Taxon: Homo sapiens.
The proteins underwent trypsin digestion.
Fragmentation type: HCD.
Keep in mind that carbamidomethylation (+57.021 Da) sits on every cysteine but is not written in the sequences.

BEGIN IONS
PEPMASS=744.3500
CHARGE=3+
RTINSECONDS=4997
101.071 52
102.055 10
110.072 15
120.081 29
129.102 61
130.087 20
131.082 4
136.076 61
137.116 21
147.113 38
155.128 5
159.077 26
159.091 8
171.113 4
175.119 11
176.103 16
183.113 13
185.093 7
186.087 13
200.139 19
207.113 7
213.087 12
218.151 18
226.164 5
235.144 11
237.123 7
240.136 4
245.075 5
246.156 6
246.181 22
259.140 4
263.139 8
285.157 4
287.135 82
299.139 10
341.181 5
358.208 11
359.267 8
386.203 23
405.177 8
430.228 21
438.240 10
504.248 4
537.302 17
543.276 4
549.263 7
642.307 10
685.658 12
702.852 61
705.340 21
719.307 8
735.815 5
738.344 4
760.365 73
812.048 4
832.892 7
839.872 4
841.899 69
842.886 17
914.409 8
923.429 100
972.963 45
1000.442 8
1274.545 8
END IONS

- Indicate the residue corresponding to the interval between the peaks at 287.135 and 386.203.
  The residue mass of valine (V) is 99.068, which matches the gap of 99.068.

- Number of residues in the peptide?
  Peptide length = 20 residues.

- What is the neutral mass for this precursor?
  (m/z − 1.00728) × 3 = 2230.028 Da.

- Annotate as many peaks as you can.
  147.11: y1, 246.18: y2, 359.27: y3, 537.30: y10(2+), 702.85: y13(2+), 760.37: y14(2+), 841.90: y15(2+), 923.43: y16(2+), 972.96: y17(2+), 159.08: b2, 287.14: b3, 386.20: b4, 549.26: b5, 129.10: y1-18, 130.09: y1-17, 832.89: y15-18(2+), 131.08: a2, 259.14: a3, 358.21: a4, 738.34: p-18(3+), 186.09: internal GQ, 235.14: internal VY-28, 245.08: internal DE, 263.14: internal VY, 285.16: internal GQV, 101.07: imm(Q), 102.06: imm(E), 136.08: imm(Y)

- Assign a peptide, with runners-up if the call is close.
  TGQVYYN(+0.98)TDDEREGGSVLVK [99%]

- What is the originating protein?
  Grainyhead-like protein 2 homolog (GRHL2, Q6ISB3), residues 493 to 512.

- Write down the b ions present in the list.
  b2, b3, b4 and b5.

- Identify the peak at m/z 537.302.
  For m/z 537.302, the assignment is y10(2+): the last 10 residues (EREGGSVLVK), charge 2+.

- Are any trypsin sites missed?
  1 altogether: after R12.